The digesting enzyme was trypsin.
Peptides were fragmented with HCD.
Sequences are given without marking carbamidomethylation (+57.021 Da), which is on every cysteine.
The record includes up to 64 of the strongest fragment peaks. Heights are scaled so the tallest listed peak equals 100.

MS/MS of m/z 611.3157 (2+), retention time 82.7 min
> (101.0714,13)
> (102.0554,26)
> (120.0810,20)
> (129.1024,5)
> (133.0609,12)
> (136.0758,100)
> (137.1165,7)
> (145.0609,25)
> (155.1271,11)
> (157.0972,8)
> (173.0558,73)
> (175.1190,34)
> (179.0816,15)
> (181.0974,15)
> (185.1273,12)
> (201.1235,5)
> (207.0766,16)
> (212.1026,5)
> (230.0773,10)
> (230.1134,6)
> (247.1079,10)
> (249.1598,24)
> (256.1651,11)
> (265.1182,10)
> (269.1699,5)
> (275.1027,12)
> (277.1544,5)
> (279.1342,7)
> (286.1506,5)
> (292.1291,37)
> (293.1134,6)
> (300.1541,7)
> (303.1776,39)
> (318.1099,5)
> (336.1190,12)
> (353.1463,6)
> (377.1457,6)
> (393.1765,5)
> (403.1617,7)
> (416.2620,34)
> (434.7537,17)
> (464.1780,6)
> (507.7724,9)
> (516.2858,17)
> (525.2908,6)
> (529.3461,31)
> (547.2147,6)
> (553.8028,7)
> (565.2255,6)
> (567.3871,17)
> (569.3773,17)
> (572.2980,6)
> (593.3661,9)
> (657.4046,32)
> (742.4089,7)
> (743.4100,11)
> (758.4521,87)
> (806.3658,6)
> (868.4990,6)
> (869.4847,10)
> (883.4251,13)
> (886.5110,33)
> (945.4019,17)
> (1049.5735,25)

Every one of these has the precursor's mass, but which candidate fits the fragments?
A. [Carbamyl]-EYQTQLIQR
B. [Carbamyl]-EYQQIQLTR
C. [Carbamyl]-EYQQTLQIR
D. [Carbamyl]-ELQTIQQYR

(A)
Matched b and y ions: 14 for A, 8 for B, 11 for C and 4 for D.

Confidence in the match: near certain, 99%
Peak labels:
  101.0714 imm. Q
  102.0554 imm. E
  136.0758 imm. Y
  145.0609 a1
  173.0558 b1
  175.1190 y1
  212.1026 QT-H2O internal
  230.1134 QT internal
  286.1506 y2-NH3
  292.1291 YQ internal
  303.1776 y2
  318.1099 b2-H2O
  336.1190 b2
  393.1765 YQT internal
  416.2620 y3
  434.7537 y7-H2O²⁺
  464.1780 b3
  516.2858 y8-H2O²⁺
  525.2908 y8²⁺
  529.3461 y4
  547.2147 b4-H2O
  565.2255 b4
  657.4046 y5
  758.4521 y6
  806.3658 b6
  868.4990 y7-H2O
  869.4847 y7-NH3
  886.5110 y7
  1049.5735 y8